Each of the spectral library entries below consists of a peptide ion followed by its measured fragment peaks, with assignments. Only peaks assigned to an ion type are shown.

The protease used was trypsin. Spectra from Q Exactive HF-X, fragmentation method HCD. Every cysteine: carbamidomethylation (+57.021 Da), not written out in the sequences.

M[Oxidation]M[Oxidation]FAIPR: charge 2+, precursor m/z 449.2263
  104.055;14 "imm. M"
  120.083;29 "imm. F"
  175.121;24 "y1"
  231.083;20 "b2-64"
  255.148;20 "y2-17"
  272.175;68 "y2"
  295.082;22 "b2"
  375.705;12 "y6^2"
  378.153;12 "b3-64"
  385.265;16 "y3"
  417.226;18 "p-64^2"
  456.299;68 "y4"
  603.369;100 "y5"
  686.407;13 "y6-64"
Conf.: 0.99

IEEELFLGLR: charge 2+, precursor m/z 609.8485
  102.057;16 "imm. E"
  120.083;45 "imm. F"
  175.121;18 "y1"
  215.142;84 "a2"
  243.137;71 "b2"
  259.096;15 "int(EE)"
  345.229;33 "y3"
  372.181;16 "b3"
  458.315;27 "y4"
  605.386;50 "y5"
  718.472;34 "y6"
  847.514;32 "y7"
  976.558;100 "y8"
  1105.603;35 "y9"
Conf.: 0.99